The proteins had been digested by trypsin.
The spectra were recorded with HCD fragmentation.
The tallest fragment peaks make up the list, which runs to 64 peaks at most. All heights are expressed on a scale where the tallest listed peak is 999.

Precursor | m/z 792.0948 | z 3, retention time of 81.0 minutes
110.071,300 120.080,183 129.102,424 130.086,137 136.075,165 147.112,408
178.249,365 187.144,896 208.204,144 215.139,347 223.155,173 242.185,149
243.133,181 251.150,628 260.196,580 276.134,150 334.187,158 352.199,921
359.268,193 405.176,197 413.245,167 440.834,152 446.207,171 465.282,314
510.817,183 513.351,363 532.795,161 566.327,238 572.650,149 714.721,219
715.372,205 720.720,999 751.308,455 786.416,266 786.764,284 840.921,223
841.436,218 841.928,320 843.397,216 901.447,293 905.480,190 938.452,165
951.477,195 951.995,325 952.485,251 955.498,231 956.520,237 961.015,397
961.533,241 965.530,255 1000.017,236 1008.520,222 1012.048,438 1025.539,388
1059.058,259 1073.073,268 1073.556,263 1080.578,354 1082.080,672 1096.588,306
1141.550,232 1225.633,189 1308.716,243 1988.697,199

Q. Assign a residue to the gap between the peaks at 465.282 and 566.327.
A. The residue mass of threonine (T) is 101.048, which matches the gap of 101.045.

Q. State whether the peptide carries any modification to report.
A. No modification to report.

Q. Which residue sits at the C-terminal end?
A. Lysine, written K.

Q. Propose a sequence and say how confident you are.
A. TIHLTKPTKEEMDNYTLVLK (prob. 0.99)

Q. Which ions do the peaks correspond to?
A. {"y1": 147.112, "y2": 260.196, "y3": 359.268, "y8": 965.530, "y9": 1096.588, "y10": 1225.633, "y14^2": 840.921, "y16^2": 955.498, "y17^2": 1012.048, "y18^2": 1080.578, "y18^3": 720.720, "b2": 215.139, "b3": 352.199, "b4": 465.282, "b5": 566.327, "b9^2": 510.817, "b15^2": 901.447, "b17^2": 1008.520, "y1-H2O": 129.102, "y1-NH3": 130.086, "y2-H2O": 242.185, "b3-H2O": 334.187, "a2": 187.144, "precursor-NH3^3": 786.416, "immonium H": 110.071, "immonium Y": 136.075}